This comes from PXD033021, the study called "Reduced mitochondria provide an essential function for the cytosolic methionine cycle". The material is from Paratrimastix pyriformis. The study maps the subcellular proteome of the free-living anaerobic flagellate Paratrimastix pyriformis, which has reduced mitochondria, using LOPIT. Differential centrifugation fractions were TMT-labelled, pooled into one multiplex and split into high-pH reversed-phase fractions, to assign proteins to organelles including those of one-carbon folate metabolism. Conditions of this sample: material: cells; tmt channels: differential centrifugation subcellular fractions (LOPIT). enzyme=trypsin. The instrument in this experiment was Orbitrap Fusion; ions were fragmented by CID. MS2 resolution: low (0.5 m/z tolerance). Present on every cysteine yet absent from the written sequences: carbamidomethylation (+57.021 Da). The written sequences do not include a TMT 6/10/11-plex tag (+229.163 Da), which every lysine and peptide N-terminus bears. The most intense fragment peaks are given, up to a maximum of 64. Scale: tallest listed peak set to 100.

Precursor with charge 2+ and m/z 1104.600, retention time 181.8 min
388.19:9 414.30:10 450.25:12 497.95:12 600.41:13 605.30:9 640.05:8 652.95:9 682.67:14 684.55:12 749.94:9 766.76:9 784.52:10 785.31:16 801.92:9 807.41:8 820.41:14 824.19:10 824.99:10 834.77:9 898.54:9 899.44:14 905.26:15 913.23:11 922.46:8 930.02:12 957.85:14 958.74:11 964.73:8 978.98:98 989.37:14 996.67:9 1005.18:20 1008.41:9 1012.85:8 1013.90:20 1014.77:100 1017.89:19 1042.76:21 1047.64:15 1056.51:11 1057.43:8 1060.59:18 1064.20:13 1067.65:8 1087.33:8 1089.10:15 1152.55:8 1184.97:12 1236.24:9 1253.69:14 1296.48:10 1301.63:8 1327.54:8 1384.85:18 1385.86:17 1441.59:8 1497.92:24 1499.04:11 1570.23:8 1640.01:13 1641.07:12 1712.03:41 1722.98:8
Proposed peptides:
1. ASVLGQLSAQSILAAANMAY - 90%
Chemical formula: C94[13C]4H163N24[15N]O30S; From protein: CUB domain-containing protein (PAPYR_7371, A0ABQ8UIG3); Precursor neutral mass: 2207.185 Da; Specificity: one end was not made by the enzyme; Order taken from the database: A1-S2, V3-L4, G5-L7, S8-A9, Q10-I12, A16-Y20
Explained peaks:
388.19 9 b2
414.30 10 n/a
450.25 12 n/a
497.95 12 n/a
600.41 13 b4
605.30 9 n/a
640.05 8 n/a
652.95 9 n/a
682.67 14 n/a
684.55 12 n/a
749.94 9 n/a
766.76 9 n/a
784.52 10 n/a
785.31 16 n/a
801.92 9 n/a
807.41 8 y8-17
820.41 14 n/a
824.19 10 n/a
824.99 10 n/a
834.77 9 n/a
898.54 9 b7
899.44 14 n/a
905.26 15 n/a
913.23 11 n/a
922.46 8 n/a
930.02 12 n/a
957.85 14 n/a
958.74 11 n/a
964.73 8 n/a
978.98 98 n/a
989.37 14 n/a
996.67 9 n/a
1005.18 20 n/a
1008.41 9 n/a
1012.85 8 n/a
1013.90 20 n/a
1014.77 100 n/a
1017.89 19 n/a
1042.76 21 n/a
1047.64 15 n/a
1056.51 11 n/a
1057.43 8 n/a
1060.59 18 n/a
1064.20 13 n/a
1067.65 8 n/a
1087.33 8 n/a
1089.10 15 n/a
1152.55 8 y11
1184.97 12 n/a
1236.24 9 n/a
1253.69 14 b11-18
1296.48 10 n/a
1301.63 8 n/a
1327.54 8 n/a
1384.85 18 b12
1385.86 17 b12+i
1441.59 8 n/a
1497.92 24 b13
1499.04 11 b13+i
1570.23 8 n/a
1640.01 13 b15
1641.07 12 b15+i
1712.03 41 n/a
1722.98 8 n/a